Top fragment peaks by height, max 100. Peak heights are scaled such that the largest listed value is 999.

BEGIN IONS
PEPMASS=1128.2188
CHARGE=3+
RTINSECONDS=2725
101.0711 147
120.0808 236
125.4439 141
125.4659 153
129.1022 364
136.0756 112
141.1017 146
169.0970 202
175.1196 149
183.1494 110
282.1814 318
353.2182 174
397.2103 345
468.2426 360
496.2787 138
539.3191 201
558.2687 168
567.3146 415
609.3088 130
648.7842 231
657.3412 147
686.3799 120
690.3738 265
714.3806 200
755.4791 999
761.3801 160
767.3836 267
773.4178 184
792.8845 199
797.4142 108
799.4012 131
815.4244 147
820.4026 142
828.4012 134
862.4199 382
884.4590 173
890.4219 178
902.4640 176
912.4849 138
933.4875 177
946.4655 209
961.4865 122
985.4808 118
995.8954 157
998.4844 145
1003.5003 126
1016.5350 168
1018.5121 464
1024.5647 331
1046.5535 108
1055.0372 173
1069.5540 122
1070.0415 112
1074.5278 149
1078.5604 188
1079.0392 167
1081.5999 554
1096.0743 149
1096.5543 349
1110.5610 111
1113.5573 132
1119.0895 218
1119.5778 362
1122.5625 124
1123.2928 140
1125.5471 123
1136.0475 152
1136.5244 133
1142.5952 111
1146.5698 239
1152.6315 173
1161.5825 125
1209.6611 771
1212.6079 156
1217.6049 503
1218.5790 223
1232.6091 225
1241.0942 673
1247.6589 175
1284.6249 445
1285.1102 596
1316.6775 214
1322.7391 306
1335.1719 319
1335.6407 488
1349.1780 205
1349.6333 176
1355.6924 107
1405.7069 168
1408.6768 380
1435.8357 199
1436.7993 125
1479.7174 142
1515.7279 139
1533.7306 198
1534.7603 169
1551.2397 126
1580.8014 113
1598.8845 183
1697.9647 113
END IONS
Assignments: 690.3738: y6, 862.4199: y8, 961.4865: y9, 1018.5121: y10, 1146.5698: y11, 1217.6049: y12, 609.3088: y12(2+), 1316.6775: y13, 1479.7174: y14, 1580.8014: y15, 985.4808: y19(2+), 1241.0942: y24(2+), 1408.6768: y27(2+), 1515.7279: y29(2+), 1551.2397: y30(2+), 169.0970: b2, 282.1814: b3, 353.2182: b4, 468.2426: b5, 567.3146: b6, 714.3806: b7, 815.4244: b8, 902.4640: b9, 129.1022: y1-H2O, 797.4142: b8-H2O, 884.4590: b9-H2O, 141.1017: a2, 539.3191: a6, 397.2103: int(PLAD), 496.2787: int(PLADV), 101.0711: immonium Q, 120.0808: immonium F, 136.0756: immonium Y
Top candidate: APLADVFTSPLGDENGAFTYVAQGVGDMNAARK [0.98]
Chemical formula: C148H228N40O49S
Calculated monoisotopic mass: 3381.6300 Da
Precursor error: +1.4 ppm
Explained intensity: 36%
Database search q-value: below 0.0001
Protein: Peptidase M23 (Amuc_0253, B2UME7)
Precursor neutral mass: 3381.635 Da

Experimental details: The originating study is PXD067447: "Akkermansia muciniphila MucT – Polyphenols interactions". Sample: Akkermansia muciniphila ATCC BAA-835. Sample details: strain: MucT (ATCC BAA-835); material: cells; medium: basal medium; treatment: vehicle control; time: 21 h. Protein digestion was performed with trypsin. Instrument: Orbitrap Exploris 480, HCD.